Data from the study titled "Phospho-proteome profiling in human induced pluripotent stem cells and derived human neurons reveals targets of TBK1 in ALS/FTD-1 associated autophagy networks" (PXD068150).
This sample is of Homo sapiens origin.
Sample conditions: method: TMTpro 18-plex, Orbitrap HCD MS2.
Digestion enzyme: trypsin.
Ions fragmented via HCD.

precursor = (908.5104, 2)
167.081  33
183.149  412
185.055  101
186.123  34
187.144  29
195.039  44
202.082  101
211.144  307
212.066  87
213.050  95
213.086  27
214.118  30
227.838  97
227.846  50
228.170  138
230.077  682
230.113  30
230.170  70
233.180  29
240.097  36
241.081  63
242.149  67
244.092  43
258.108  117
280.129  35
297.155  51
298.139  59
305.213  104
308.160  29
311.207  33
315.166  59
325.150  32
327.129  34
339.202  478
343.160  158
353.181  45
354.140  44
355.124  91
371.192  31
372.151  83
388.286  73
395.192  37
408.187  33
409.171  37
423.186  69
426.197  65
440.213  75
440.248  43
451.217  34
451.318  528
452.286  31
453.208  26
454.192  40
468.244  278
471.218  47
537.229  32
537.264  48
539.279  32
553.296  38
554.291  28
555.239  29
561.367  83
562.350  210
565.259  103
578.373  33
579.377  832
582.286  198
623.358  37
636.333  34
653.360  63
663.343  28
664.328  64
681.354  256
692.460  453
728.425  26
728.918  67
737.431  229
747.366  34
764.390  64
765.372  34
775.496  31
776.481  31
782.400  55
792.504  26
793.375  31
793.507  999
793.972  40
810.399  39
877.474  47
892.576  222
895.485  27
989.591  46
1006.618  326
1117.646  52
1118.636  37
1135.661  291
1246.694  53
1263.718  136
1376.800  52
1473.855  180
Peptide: DNLPLQENVTIQK[TMTpro] 0.99
Modifications: a TMTpro tag on K13
Formula: C73[13C]7H135N19[15N]2O26
Intensity explained: 83%
Bond coverage: 11 of 12
Protein: Kinesin-like protein KIF2C (KIF2C, Q99661)
Identified fragments: y1 at 451.318, y2 at 579.377, y3 at 692.460, y4 at 793.507, y5 at 892.576, y6 at 1006.618, y7 at 1135.661, y8 at 1263.718, y9 at 1376.800, y10 at 1473.855, y10(2+) at 737.431, y11(2+) at 793.972, b2 at 230.077, b3 at 343.160, b4 at 440.213, b5 at 553.296, b6 at 681.354, b7 at 810.399, y2-H2O at 561.367, y2-NH3 at 562.350, y4-H2O at 775.496, y4-NH3 at 776.481, y6-NH3 at 989.591, y7-H2O at 1117.646, y7-NH3 at 1118.636, y8-NH3 at 1246.694, y8-H2O(2+) at 623.358, y10-H2O(2+) at 728.425, y10-NH3(2+) at 728.918, b2-H2O at 212.066, b2-NH3 at 213.050, b3-H2O at 325.150, b4-NH3 at 423.186, b6-H2O at 663.343, b6-NH3 at 664.328, b7-NH3 at 793.375, a2 at 202.082, a3 at 315.166, a6 at 653.360, a7 at 782.400, int(LP-CO) at 183.149, int(NV-CO) at 186.123, int(LP) at 211.144, int(NV) at 214.118, int(QE-CO) at 230.113, int(QE-H2O) at 240.097, int(LQ) at 242.149, int(EN) at 244.092, int(QE) at 258.108, int(PLQ) at 339.202, int(LQE-H2O) at 353.181, int(QEN-H2O) at 354.140, int(LQE) at 371.192, int(QEN) at 372.151, int(LPLQ) at 452.286, int(PLQE) at 468.244, int(QENV) at 471.218, int(PLQEN) at 582.286, tag ion at 305.213